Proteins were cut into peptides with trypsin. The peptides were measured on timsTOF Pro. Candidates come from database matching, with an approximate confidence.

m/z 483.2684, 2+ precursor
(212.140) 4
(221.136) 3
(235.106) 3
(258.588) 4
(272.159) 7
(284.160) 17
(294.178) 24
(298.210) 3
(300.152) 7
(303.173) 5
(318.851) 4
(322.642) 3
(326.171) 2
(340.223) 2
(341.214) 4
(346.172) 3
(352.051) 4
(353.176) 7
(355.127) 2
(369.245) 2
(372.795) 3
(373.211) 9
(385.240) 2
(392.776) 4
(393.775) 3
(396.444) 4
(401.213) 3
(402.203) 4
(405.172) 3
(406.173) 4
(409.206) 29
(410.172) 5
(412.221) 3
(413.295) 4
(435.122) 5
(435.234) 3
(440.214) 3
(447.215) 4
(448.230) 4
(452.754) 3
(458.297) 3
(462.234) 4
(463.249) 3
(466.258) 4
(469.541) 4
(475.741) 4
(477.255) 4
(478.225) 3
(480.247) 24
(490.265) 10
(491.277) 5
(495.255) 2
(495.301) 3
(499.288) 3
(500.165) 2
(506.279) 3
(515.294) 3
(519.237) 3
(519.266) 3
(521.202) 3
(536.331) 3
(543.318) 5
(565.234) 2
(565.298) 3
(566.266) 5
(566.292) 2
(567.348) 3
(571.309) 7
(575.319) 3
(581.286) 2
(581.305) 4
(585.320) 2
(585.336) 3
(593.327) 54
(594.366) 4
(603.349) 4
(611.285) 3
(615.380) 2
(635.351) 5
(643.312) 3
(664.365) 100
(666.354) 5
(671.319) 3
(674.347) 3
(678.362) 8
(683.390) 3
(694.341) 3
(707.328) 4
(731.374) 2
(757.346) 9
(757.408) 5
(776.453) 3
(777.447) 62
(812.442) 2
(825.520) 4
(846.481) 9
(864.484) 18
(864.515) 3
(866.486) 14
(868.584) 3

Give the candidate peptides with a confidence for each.
TSLALADFK (confidence 0.99)

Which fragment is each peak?
294.178 y_2; 409.206 y_3; 480.247 y_4; 593.327 y_5; 664.365 y_6; 777.447 y_7; 864.484 y_8; 373.211 b_4; 462.234 y_4-18; 575.319 y_5-18; 846.481 y_8-18; 284.160 b_3-18; 272.159 SLA internal; 298.210 LAL internal; 300.152 LAD internal; 385.240 SLAL internal

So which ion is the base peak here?
Assignment for m/z 664.365: y_6, i.e. the last 6 residues (ALADFK), charge 1+.

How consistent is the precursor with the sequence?
The theoretical m/z is 483.2687, which gives an error of -0.7 ppm.